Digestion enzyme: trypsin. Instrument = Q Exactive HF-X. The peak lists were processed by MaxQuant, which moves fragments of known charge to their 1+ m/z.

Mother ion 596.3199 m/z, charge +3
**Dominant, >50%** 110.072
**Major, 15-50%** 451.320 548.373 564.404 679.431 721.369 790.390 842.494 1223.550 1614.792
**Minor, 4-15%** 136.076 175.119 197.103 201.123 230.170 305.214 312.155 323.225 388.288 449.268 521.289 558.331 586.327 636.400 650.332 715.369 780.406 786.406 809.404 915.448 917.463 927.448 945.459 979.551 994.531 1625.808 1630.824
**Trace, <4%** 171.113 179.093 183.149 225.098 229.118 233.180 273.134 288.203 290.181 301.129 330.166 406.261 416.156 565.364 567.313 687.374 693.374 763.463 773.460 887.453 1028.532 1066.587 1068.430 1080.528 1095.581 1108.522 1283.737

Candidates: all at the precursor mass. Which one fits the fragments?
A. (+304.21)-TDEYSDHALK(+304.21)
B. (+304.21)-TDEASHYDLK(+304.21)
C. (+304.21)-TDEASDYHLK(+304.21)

Option B, (+304.21)-TDEASHYDLK(+304.21). Count of matched b and y ions: 6 for A, 13 for B and 9 for C.

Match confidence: very high
Fragment annotation:
  110.07 imm(H)
  451.32 y1
  679.43 y3
  842.49 y4
  790.39 b5-H2O
  564.40 y2
  1223.55 b8
  721.37 b4
  650.33 b3
  521.29 b2
  945.46 b6
  917.46 a6
  136.08 imm(Y)
  305.21 intact tag
  979.55 y5
  927.45 b6-H2O
  201.12 internal DL-CO
  197.10 internal SH-CO
  225.10 internal SH
  301.13 internal HY
  693.37 a4
  273.13 internal HY-CO
  229.12 internal DL
  406.26 b1
  1066.59 y6
  416.16 internal HYD
  1080.53 a7
  1108.52 b7